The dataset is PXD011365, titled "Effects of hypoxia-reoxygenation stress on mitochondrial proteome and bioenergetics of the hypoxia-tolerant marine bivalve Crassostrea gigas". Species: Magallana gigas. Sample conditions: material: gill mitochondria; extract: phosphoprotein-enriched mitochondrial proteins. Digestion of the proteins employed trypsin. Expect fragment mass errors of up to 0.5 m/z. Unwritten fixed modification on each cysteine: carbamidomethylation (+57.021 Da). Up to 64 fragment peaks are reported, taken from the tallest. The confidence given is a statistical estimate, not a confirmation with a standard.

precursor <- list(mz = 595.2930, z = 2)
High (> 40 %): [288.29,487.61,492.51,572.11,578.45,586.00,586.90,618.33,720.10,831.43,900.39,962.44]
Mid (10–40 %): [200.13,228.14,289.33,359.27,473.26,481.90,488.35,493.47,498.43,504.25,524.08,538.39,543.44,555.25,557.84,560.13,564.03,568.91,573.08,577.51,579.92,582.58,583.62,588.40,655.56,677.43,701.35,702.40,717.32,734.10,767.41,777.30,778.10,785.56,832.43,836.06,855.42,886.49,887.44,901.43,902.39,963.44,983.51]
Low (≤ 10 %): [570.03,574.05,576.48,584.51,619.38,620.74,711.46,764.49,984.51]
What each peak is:
504.25,y4
618.33,y5 +N
717.32,y6 +V
831.43,y7 +N
962.44,y8 +M
481.90,y8^2
538.39,y9^2 +L
228.14,b2 +NL
473.26,b4 +MN
555.25,b5-NH3
855.42,b7-NH3
200.13,a2
359.27,b3 or y6^2
586.00,p-H2O^2
619.38,y5 13C
832.43,y7 13C
963.44,y8 13C
Proposed peptide: NLMNVNWNGK
Est. probability: 99%
PTMs: none
Chemical formula: C51H80N16O15S
Explained intensity: 32%
Bonds covered: 6 of 9
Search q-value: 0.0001
Precursor neutral mass: 1188.571 Da
Residues the ladder does not order: W7-K10